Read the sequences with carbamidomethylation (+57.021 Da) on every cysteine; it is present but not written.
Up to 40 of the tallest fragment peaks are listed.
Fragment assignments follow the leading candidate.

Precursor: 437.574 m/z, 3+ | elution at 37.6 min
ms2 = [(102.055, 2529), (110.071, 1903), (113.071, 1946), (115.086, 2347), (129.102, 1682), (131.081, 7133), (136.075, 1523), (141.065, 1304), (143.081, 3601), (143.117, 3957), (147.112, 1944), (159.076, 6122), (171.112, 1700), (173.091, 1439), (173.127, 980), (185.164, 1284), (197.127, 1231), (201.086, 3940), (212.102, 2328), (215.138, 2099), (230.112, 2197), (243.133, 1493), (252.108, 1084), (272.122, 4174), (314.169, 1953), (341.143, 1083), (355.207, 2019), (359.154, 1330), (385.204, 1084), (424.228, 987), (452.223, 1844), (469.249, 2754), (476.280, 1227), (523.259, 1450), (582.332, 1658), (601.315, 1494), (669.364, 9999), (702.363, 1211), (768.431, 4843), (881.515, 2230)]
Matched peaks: 147.112 (y_1 +K) | 355.207 (y_3 +HA) | 469.249 (y_4 +N) | 582.332 (y_5 +I) | 669.364 (y_6 +S) | 768.431 (y_7 +V) | 881.515 (y_8 +L) | 159.076 (b_2 +AS) | 230.112 (b_3 +A) | 129.102 (y_1-H2O) | 452.223 (y_4-NH3) | 141.065 (b_2-H2O) | 212.102 (b_3-H2O) | 131.081 (a_2) | 115.086 (int AA-CO) | 143.081 (int AA) | 173.091 (int AE-CO) | 201.086 (int AE) | 215.138 (int EL-CO) | 243.133 (int EL) | 252.108 (int NH) | 272.122 (int AAE) | 314.169 (int AEL) | 359.154 (int SAAE) | 385.204 (int AAEL) | 102.055 (Imm-E) | 110.071 (Imm-H)
Putative peptide: ASAAELVSINHAK 0.99
Mods: none | Monoisotopic mass: 1309.6990 Da | Intensity explained: 79% | Measured neutral mass: 1309.700 Da | Order taken from the database: A1-S2, A4-E5, H11-A12

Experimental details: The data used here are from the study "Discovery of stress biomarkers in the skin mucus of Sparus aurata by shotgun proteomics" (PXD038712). The sample was prepared from Sparus aurata. The sample: material: skin mucus; treatment: hypoxia. The sample was digested using trypsin. Acquisition was done on Q Exactive.